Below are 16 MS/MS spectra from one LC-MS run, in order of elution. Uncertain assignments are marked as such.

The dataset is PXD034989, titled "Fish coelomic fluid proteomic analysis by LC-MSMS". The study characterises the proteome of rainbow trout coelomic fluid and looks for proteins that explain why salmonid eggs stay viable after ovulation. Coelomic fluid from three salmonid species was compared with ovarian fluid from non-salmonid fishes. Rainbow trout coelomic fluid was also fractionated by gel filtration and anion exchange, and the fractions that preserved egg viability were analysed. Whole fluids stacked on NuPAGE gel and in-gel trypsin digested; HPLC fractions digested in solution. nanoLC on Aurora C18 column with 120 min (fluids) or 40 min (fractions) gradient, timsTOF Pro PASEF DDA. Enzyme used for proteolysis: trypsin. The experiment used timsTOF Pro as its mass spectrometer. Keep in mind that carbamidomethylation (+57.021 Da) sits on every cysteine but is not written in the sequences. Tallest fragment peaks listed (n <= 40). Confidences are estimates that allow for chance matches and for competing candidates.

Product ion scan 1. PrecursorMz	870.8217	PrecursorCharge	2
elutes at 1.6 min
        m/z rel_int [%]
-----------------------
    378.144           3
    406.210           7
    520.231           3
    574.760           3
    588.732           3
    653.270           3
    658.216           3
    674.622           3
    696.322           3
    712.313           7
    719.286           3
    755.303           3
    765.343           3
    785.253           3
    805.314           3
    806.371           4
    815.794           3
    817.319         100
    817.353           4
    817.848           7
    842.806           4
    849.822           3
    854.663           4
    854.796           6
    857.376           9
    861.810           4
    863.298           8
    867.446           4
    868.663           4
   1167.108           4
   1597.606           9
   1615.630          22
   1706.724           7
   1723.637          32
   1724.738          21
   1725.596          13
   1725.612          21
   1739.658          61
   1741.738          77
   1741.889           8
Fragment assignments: 406.210 y3 +VCK; 765.343 y6 +TEE; 588.732 y9²⁺ +NCH; 861.810 precursor-H2O²⁺
Possible sequences:
#1 ECM[+15.9949]QNCHTEEVCK - high
Matched intensity: 3%

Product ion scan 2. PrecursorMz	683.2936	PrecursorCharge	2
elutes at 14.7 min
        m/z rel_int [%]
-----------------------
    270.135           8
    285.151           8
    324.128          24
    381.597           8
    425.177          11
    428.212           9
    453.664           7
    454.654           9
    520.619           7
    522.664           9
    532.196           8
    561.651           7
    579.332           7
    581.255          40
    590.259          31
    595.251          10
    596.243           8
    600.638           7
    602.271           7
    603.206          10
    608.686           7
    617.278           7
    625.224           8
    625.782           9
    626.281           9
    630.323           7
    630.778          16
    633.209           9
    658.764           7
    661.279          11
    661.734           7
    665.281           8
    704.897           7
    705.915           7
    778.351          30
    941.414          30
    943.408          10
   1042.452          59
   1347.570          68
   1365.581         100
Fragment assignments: 778.351 y6; 941.414 y7 +Y; 1042.452 y8 +T; 590.259 y9²⁺ +H; 625.782 y10²⁺ +A; 324.128 b3 +DAH; 425.177 b4 +T; 596.243 b10²⁺; 581.255 y9-H2O²⁺; 617.278 y10-NH3²⁺; 1365.581 precursor; 626.281 y10²⁺+i
Possible sequences:
#1 DAHTYTNDCIR - very high
Matched intensity: 55%

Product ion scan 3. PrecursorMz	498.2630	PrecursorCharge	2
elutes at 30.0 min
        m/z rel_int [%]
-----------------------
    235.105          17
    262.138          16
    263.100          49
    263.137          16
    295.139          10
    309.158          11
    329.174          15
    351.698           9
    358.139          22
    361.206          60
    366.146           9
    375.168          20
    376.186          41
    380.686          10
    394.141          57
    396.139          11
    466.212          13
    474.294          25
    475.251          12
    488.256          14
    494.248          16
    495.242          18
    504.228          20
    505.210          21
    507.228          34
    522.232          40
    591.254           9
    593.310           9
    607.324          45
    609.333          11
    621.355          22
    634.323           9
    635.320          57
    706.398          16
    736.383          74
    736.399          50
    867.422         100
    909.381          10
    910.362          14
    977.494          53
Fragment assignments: 262.138 y2 +DK; 361.206 y3 +V; 474.294 y4 +I; 621.355 y5 +F; 736.383 y6 +D; 867.422 y7 +M; 375.168 b3 +KMD; 522.232 b4 +F; 635.320 b5 +I; 358.139 b3-NH3; 504.228 b4-H2O; 505.210 b4-NH3; 309.158 b5-H2O²⁺; 607.324 a5; 235.105 internal DF-CO; 263.100 internal DF; 376.186 internal DFI; 394.141 internal MDF; 475.251 internal DFIV; 507.228 internal MDFI
Possible sequences:
#1 KMDFIVDK - very high
Matched intensity: 70%

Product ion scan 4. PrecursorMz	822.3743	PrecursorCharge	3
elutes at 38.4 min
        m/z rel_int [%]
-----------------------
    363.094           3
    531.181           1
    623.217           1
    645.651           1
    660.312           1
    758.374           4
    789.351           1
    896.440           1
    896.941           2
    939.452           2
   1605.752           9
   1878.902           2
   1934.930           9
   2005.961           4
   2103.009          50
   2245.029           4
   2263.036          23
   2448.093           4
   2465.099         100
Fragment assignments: 1605.752 y12; 939.452 y15²⁺ +SGK; 1934.930 y16 +G; 2005.961 y17 +A; 2103.009 y18 +P; 2263.036 y19 +C; 363.094 b3 +SDC; 531.181 b5 +PA; 2245.029 y19-H2O; 2465.099 precursor
Possible sequences:
#1 SDCPAGSGKPWTECNYLPNRR - high
Matched intensity: 92%

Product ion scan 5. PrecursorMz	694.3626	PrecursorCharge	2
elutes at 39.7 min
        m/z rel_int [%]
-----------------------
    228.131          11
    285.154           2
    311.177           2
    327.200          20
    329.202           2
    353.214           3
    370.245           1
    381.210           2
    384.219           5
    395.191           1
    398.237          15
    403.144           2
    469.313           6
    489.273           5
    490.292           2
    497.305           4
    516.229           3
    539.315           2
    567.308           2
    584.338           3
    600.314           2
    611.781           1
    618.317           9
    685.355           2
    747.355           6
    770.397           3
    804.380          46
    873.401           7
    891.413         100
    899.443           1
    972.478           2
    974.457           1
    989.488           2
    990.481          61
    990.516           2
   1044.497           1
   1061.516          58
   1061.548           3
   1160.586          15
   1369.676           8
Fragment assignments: 489.273 y4; 618.317 y5 +E; 747.355 y6 +E; 804.380 y7 +G; 891.413 y8 +S; 990.481 y9 +V; 1061.516 y10 +A; 1160.586 y11 +V; 228.131 b2 +LN; 327.200 b3 +V; 398.237 b4 +A; 497.305 b5 +V; 584.338 b6 +S; 770.397 b8 +GE; 899.443 b9 +E; 873.401 y8-H2O; 972.478 y9-H2O; 1044.497 y10-NH3; 381.210 b4-NH3; 567.308 b6-NH3; 370.245 a4; 469.313 a5; 685.355 precursor-H2O²⁺; 285.154 internal NVA; 384.219 internal NVAV; 403.144 internal SGEE
Possible sequences:
#1 LNVAVSGEEINSR - very high
Matched intensity: 92%

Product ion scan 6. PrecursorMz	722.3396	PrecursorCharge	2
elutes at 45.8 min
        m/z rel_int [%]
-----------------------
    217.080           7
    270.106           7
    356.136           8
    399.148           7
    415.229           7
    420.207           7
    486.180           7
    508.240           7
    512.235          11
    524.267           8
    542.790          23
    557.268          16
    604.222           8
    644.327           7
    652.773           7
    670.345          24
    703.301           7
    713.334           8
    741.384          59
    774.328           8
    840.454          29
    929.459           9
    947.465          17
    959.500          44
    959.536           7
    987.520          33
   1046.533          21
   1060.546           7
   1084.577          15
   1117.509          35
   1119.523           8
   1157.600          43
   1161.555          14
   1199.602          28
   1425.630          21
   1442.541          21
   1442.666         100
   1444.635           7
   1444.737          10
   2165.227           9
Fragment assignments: 420.207 y4; 557.268 y5 +H; 670.345 y6 +I; 741.384 y7 +A; 840.454 y8 +V; 987.520 y9 +F; 1084.577 y10 +P; 542.790 y10²⁺; 1199.602 y11 +D; 604.222 b5; 703.301 b6 +V; 774.328 b7 +A; 217.080 a2; 713.334 precursor-H2O²⁺
Possible sequences:
#1 DEDPFVAIHADSK - very high
Matched intensity: 38%

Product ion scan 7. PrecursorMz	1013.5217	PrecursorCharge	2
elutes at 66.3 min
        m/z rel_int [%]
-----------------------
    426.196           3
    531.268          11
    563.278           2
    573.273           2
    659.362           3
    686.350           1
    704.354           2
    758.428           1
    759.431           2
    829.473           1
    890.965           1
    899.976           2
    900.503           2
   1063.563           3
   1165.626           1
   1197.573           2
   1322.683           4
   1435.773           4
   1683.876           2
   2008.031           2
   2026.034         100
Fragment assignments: 531.268 y4; 659.362 y5 +K; 758.428 y6 +V; 829.473 y7 +A; 900.503 y8 +A; 1063.563 y9 +Y; 1322.683 y12 +SAT; 1435.773 y13 +I; 1683.876 y15 +TF; 704.354 b6; 1197.573 b11; 426.196 b4-H2O; 686.350 b6-H2O; 2026.034 precursor
Possible sequences:
#1 EVNTFISATYAAVKPVCR - very high
Matched intensity: 92%

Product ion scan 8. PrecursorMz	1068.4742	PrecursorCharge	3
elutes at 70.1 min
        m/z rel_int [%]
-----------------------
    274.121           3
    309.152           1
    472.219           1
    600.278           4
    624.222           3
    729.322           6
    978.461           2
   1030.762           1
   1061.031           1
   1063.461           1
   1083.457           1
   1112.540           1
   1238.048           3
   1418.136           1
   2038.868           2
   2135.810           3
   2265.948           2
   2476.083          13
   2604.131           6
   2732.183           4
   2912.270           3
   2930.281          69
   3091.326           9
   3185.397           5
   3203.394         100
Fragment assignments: 624.222 y4; 1238.048 y21²⁺; 2604.131 y22 +E; 2732.183 y23 +Q; 2930.281 y25 +PT; 274.121 b2 +IC; 472.219 b4 +PT; 600.278 b5 +Q; 729.322 b6 +E; 2912.270 y25-H2O; 3203.394 precursor
Possible sequences:
#1 ICPTQEPITCTEEGEVLVAHTVDCCER - low

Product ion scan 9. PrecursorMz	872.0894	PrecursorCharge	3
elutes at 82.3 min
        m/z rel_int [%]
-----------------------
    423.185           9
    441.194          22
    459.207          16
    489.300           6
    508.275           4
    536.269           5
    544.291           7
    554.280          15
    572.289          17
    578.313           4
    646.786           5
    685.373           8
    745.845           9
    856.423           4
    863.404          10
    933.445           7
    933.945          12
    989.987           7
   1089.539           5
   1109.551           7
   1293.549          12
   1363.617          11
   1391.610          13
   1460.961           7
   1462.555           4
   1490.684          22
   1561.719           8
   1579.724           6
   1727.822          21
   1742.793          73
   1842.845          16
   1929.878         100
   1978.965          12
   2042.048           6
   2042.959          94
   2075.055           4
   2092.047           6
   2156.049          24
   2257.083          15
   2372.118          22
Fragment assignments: 489.300 y4; 1109.551 y9; 1727.822 y15; 1842.845 y16 +D; 1929.878 y17 +S; 2042.959 y18 +I; 2156.049 y19 +L; 2257.083 y20 +T; 2372.118 y21 +D; 459.207 b4; 572.289 b5 +L; 685.373 b6 +I; 1978.965 y18-CH4SO; 2092.047 y19-CH4SO; 441.194 b4-H2O; 554.280 b5-H2O; 544.291 a5
Possible sequences:
#1 ELDTLISDSM[+15.9949]AELAAYRDDIQTK - high
Matched intensity: 62%

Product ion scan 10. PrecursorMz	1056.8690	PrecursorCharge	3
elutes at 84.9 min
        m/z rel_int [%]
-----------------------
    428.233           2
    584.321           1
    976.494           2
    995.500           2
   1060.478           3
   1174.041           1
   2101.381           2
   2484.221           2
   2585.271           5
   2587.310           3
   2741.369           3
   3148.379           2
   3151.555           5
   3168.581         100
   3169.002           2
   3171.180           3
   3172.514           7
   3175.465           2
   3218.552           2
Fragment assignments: 2484.221 y22; 2585.271 y23 +T; 2741.369 y25 +GV; 976.494 y26³⁺ +W; 995.500 y27³⁺ +G; 428.233 b4; 584.321 b6 +GV; 3168.581 precursor
Possible sequences:
#1 IAGWGVTEDAQYGSNHLLDANVLLINQEK - low

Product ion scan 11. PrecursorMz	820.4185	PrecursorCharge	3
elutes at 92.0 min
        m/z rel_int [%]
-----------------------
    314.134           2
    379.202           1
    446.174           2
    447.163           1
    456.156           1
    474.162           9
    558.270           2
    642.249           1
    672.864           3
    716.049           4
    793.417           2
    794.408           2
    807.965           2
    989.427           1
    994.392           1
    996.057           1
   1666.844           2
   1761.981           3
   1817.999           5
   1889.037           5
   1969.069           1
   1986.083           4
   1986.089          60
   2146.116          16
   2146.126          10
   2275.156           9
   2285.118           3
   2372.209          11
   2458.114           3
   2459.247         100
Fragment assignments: 379.202 y3 +GFR; 793.417 y7; 672.864 y12²⁺; 1817.999 y16; 1889.037 y17 +A; 1986.089 y18 +P; 2146.126 y19 +C; 716.049 y19³⁺; 2275.156 y20 +E; 2372.209 y21 +P; 314.134 b3 +SPE; 474.162 b4 +C; 642.249 b6 +PA; 558.270 b10²⁺; 1666.844 b15; 2285.118 b21; 1969.069 y18-NH3; 456.156 b4-H2O; 2459.247 precursor
Possible sequences:
#1 SPECPAGFIRPPLIMLSVDGFR - high
Matched intensity: 87%

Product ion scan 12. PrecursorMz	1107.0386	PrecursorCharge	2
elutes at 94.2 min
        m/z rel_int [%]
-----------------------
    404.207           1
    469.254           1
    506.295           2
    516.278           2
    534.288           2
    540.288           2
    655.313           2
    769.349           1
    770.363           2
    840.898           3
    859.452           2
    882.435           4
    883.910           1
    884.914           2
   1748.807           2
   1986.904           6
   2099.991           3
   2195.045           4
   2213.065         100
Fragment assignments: 469.254 y3 +FFR; 540.288 y4 +A; 655.313 y5 +D; 769.349 y6 +N; 882.435 y7 +I; 883.910 y15²⁺; 1986.904 y17 +GY; 2099.991 y18 +L; 534.288 b5; 859.452 b8 +PDL; 1748.807 y15-H2O; 516.278 b5-H2O; 506.295 a5; 2213.065 precursor
Possible sequences:
#1 ILGYSPDLDEEVINDAFFR - very high
Matched intensity: 91%

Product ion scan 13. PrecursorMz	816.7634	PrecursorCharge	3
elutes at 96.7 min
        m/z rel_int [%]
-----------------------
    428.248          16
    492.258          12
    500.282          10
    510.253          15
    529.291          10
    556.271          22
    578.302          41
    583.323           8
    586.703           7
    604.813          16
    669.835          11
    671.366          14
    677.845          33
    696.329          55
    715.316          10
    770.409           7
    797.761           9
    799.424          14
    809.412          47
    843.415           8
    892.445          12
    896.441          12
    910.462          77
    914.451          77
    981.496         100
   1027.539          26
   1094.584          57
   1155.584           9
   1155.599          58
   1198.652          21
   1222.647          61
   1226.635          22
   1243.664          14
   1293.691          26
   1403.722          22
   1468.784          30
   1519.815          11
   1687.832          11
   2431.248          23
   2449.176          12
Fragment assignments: 510.253 y4; 696.329 y5 +W; 809.412 y6 +L; 910.462 y7 +T; 981.496 y8 +A; 1094.584 y9 +L; 1222.647 y10 +Q; 1293.691 y11 +A; 428.248 b4; 671.366 b7 +ATA; 799.424 b8 +Q; 914.451 b9 +D; 1027.539 b10 +L; 1155.599 b11 +Q; 578.302 b11²⁺; 1226.635 b12 +A; 677.845 b13²⁺ +Q; 892.445 y7-H2O; 1403.722 y12-H2O; 896.441 b9-H2O; 604.813 b12-H2O²⁺
Possible sequences:
#1 AKLDATAQDLQAQLATLWESFK - very high
Matched intensity: 77%

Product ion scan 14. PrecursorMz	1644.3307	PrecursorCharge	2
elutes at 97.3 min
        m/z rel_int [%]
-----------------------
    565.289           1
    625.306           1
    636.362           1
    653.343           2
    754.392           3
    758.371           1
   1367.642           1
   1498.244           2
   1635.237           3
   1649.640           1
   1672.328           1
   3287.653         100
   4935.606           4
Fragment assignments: 653.343 b6; 754.392 b7 +T; 3287.653 precursor
Possible sequences:
#1 VDPIDLTPAAQNIDIQQMAGTWYLLNTASK - low

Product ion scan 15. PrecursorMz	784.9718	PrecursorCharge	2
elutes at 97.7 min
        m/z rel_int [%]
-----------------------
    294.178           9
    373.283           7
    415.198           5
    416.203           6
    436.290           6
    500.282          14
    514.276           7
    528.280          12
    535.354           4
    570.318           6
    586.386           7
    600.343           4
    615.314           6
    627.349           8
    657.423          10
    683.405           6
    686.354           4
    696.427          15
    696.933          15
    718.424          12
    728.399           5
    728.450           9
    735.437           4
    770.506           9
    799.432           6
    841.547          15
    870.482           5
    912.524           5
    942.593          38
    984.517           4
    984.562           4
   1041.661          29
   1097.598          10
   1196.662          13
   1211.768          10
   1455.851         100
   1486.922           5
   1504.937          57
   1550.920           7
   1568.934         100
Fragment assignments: 373.283 y3 +LLK; 586.386 y5 +NV; 657.423 y6 +A; 770.506 y7 +L; 841.547 y8 +A; 942.593 y9 +T; 1041.661 y10 +V; 1211.768 y12 +GL; 1455.851 y14 +PM[+15.9949]; 415.198 b4; 528.280 b5 +L; 627.349 b6 +V; 728.399 b7 +T; 799.432 b8 +A; 912.524 b9 +L; 1097.598 b11 +AN; 1196.662 b12 +V; 294.178 b3-CH4SO; 735.437 b8-CH4SO; 1568.934 precursor; 615.314 internal PM[+15.9949]GLVT
Possible sequences:
#1 LPM[+15.9949]GLVTALANVLLK - very high
Matched intensity: 68%

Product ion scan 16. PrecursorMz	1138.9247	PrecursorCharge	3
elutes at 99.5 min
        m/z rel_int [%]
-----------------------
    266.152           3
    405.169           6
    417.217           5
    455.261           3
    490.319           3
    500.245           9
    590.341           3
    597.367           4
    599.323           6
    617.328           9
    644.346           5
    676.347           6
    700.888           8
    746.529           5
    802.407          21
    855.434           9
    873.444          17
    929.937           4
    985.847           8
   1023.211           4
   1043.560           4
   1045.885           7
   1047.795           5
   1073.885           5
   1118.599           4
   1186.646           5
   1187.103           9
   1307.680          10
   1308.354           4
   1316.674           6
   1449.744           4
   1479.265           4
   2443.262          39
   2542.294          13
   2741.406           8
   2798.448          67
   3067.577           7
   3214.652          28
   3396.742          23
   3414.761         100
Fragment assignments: 1186.646 y10; 644.346 y11²⁺ +T; 700.888 y12²⁺ +L; 2443.262 y22; 2542.294 y23 +V; 2741.406 y25 +QA; 2798.448 y26 +G; 3067.577 y29 +LGV; 1023.211 y29³⁺; 3214.652 y30 +M[+15.9949]; 617.328 b6; 802.407 b8 +GQ; 873.444 b9 +A; 1043.560 b11 +VA; 1316.674 b13 +CI; 590.341 y5-NH3; 500.245 b5-H2O; 599.323 b6-H2O; 855.434 b9-H2O; 3414.761 precursor
Possible sequences:
#1 TVM[+15.9949]LGVGQAVACIDDLNAGLLTLSELHAFTLR - high
Matched intensity: 75%